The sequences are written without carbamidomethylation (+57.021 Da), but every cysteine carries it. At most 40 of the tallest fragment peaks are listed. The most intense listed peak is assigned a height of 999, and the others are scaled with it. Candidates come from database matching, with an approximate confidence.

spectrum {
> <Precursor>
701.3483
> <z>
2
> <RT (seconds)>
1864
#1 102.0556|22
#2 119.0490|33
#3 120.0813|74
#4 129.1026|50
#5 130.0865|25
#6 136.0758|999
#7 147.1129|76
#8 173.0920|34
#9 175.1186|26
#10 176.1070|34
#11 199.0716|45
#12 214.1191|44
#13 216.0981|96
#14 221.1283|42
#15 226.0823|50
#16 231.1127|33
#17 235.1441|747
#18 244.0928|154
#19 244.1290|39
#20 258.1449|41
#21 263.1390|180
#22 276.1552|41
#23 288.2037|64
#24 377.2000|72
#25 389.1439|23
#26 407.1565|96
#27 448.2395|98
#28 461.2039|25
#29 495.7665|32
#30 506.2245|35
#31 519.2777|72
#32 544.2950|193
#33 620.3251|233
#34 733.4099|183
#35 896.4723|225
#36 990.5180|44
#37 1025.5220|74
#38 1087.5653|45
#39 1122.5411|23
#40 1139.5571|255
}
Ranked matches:
1) YVNEYITAATEK (high, 99%)
Calculated monoisotopic mass: 1400.6824 Da | Mass error: -0.2 ppm | Share of listed intensity explained: 85% | Stretches of unproven order: Y1-V2
Interpreted peaks:
102.0556	Imm-E
129.1026	y(1)-H2O
130.0865	y(1)-NH3
136.0758	Imm-Y
147.1129	y(1)
173.0920	int TA
214.1191	int VN
216.0981	int NE-CO
226.0823	int NE-H2O
235.1441	a(2)
244.0928	int NE
244.1290	int TAA
258.1449	y(2)-H2O
263.1390	b(2)
276.1552	y(2)
377.2000	y(3)
389.1439	int NEY-H2O
407.1565	int NEY
448.2395	y(4)
506.2245	b(4)
519.2777	y(5)
620.3251	y(6)
733.4099	y(7)
896.4723	y(8)
1025.5220	y(9)
1122.5411	y(10)-NH3
1139.5571	y(10)

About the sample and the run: The digest was prepared with trypsin. Tandem mass spectra were obtained on Q Exactive HF by means of HCD fragmentation.